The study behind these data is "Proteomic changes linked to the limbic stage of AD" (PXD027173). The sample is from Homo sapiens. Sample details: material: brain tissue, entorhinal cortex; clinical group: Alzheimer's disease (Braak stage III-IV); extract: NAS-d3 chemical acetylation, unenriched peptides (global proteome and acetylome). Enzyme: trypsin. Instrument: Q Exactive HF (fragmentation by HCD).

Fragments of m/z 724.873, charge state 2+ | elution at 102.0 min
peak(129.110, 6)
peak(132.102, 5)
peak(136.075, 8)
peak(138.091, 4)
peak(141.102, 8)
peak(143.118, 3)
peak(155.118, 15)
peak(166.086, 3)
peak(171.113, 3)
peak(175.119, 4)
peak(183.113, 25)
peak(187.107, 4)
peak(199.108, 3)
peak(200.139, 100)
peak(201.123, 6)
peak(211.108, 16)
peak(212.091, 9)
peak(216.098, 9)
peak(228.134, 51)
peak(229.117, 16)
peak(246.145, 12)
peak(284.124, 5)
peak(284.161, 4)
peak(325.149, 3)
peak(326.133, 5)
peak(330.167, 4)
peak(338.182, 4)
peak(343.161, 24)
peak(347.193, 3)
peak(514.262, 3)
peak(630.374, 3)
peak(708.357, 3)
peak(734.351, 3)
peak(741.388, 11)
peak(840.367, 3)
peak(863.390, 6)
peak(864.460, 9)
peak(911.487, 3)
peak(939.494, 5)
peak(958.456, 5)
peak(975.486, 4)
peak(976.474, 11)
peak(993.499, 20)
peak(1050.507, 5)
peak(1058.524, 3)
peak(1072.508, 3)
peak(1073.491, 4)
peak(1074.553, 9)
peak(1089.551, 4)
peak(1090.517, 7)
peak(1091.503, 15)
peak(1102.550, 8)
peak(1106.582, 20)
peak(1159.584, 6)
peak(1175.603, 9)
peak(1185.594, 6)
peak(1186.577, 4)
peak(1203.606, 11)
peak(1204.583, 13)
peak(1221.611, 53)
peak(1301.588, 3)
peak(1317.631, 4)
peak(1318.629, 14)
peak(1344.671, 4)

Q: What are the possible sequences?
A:
1) NLDIERPTYTNL | high

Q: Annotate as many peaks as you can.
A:
  132.102 y1
  246.145 y2
  347.193 y3
  708.357 y6
  864.460 y7
  993.499 y8
  1106.582 y9
  1221.611 y10
  228.134 b2
  343.161 b3
  741.388 b6
  939.494 b8
  1102.550 b9
  1203.606 b10
  1317.631 b11
  229.117 y2-NH3
  330.167 y3-NH3
  975.486 y8-H2O
  976.474 y8-NH3
  1089.551 y9-NH3
  1204.583 y10-NH3
  211.108 b2-NH3
  325.149 b3-H2O
  326.133 b3-NH3
  1185.594 b10-H2O
  1186.577 b10-NH3
  200.139 a2
  1074.553 a9
  1175.603 a10
  171.113 int(PT-CO)
  199.108 int(PT)
  216.098 int(TN)
  514.262 int(DIER)
  136.075 imm Y

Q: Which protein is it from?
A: Tubulin alpha-1A chain (TUBA1A, Q71U36), residues 216 to 227 (shared; other genes: 7).

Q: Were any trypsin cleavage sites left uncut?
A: No.

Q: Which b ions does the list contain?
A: b2, b3, b6, b8, b9, b10 and b11.